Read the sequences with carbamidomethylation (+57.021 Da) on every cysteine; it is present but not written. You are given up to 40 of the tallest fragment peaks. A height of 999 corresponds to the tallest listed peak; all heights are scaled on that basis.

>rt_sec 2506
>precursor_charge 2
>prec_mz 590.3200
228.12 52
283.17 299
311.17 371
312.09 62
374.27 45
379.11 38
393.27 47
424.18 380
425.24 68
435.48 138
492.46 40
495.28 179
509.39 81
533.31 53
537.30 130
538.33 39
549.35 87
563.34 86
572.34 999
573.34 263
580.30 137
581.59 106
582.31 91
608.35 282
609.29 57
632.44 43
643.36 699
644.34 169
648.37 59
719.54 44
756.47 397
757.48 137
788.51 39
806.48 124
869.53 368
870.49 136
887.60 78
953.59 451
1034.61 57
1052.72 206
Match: YFLLAPHYR
Reliability: confident, 99%
Calculated monoisotopic mass: 1178.6237 Da
Intensity explained: 71%
From protein: Cysteine--tRNA ligase (cysS, U1GFK1)
Protein positions: 295-303
Taxon: Cutibacterium granulosum
Stretches of unproven order: Y1-F2, P6-R9
What each peak is: 283.17 [a2], 311.17 [b2], 424.18 [b3], 425.24 [b3 iso1], 435.48 [y7^2], 537.30 [b4], 538.33 [b4 iso1], 572.34 [y4], 573.34 [y4 iso1], 581.59 [prec-H2O^2], 608.35 [b5], 609.29 [b5 iso1], 643.36 [y5], 644.34 [y5 iso1], 756.47 [y6], 757.48 [y6 iso1], 869.53 [y7], 870.49 [y7 iso1]

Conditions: Material from Cutibacterium granulosum DSM 20700 was analysed. Digestion enzyme: trypsin. Instrument = Orbitrap Fusion Lumos; fragmentation = CID. MS2 resolution: low (0.5 m/z tolerance).